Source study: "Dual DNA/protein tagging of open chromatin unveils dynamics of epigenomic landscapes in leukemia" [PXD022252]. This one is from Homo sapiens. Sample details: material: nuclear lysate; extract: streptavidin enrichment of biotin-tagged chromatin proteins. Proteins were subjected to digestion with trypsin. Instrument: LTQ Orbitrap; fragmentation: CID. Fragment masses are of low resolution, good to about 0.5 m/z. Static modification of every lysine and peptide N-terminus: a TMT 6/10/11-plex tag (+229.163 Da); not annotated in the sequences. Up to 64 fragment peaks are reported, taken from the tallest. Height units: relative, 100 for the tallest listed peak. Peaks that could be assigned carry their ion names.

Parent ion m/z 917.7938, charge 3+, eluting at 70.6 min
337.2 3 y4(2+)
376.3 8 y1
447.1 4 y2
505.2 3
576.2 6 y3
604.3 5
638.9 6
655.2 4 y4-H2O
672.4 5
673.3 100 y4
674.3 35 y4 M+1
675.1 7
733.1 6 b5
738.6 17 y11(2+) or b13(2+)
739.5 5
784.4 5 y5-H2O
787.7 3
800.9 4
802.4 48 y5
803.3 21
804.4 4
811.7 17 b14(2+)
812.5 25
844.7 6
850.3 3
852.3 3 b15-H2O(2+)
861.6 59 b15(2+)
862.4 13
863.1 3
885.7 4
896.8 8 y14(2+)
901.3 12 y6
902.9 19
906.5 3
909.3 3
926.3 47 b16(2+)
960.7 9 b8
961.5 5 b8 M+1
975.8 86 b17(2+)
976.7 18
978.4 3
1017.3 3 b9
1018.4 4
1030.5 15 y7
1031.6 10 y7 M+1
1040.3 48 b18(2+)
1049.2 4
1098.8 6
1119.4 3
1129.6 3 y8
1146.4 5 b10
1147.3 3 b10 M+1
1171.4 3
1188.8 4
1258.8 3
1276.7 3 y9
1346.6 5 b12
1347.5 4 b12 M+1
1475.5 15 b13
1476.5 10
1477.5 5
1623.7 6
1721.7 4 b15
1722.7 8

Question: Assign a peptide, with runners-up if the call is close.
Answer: SGPDFGGLGEEAEFVEVEPEAK 99%

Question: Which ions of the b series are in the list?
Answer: b5, b8, b9, b10, b12, b13, b14, b15, b16, b17 and b18.

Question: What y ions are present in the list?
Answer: y1, y2, y3, y4, y5, y6, y7, y8, y9 and y14.

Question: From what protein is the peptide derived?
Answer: Sorting and assembly machinery component 50 homolog (SAMM50, Q9Y512), residues 15 to 36.